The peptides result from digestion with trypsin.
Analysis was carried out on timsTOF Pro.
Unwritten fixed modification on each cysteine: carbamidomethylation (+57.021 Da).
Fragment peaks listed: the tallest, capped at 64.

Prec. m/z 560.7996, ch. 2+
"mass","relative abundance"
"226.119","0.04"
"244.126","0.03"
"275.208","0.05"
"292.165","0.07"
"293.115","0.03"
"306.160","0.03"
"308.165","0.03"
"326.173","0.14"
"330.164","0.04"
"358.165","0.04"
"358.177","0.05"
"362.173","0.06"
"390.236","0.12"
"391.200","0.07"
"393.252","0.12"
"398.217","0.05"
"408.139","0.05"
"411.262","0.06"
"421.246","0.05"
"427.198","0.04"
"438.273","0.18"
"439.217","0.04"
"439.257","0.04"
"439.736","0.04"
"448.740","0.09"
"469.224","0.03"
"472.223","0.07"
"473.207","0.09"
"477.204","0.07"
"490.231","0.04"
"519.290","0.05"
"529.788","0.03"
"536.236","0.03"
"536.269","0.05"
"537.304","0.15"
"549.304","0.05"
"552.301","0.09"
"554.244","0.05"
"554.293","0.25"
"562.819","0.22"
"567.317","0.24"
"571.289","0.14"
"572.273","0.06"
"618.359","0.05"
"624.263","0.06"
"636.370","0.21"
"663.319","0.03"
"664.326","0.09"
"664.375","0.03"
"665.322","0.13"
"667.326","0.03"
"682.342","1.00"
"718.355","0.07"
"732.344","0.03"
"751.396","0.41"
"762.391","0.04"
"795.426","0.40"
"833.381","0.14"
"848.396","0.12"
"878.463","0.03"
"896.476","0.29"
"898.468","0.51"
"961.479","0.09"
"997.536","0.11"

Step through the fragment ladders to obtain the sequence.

The precursor appears at m/z 560.7996 with charge 2+; its neutral mass is 1119.585 Da.

The y series goes from the C-terminus, and its starting value is water plus a proton (19.018):
y2 275.208: +256.190 = maybe K + K
y3 438.273: +163.065 = Y
y4 567.317: +129.044 = E
y5 682.342: +115.025 = D
y6 795.426: +113.084 = L/I
y7 896.476: +101.050 = T
Remaining mass between the last y ion and MH+: 224.12 = a gap that this step does not resolve

Reading the b ions from the N-terminus, with a proton (1.007) as the start:
b(n) 326.173: +325.166 = a gap that this step does not resolve
b(n) 439.257: +113.084 = L/I

These steps get as far as [gap 224.12]TLDEY[gap 256.190], leaving the gaps open. Mass does not tell L from I, so L stands for either.

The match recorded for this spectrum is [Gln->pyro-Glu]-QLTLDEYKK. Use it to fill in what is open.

[Gln->pyro-Glu]-QL accounts for the 224.12 gap (calc. 224.116).
KK accounts for the 256.190 gap (calc. 256.190).
Peptide mass: 1119.581 Da (calculated).

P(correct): 0.99
Identified fragments: {"275.208": "y2", "438.273": "y3", "567.317": "y4", "682.342": "y5", "795.426": "y6", "398.217": "y6^2", "896.476": "y7", "448.740": "y7^2", "326.173": "b3", "439.257": "b4", "549.304": "y4-H2O", "664.326": "y5-H2O", "878.463": "y7-H2O", "439.736": "y7-H2O^2", "308.165": "b3-H2O", "421.246": "b4-H2O", "536.269": "b5-H2O", "665.322": "b6-H2O", "411.262": "a4", "292.165": "YK internal", "293.115": "EY internal", "330.164": "TLD internal", "358.165": "LDE internal", "408.139": "DEY internal", "536.236": "DEYK internal"}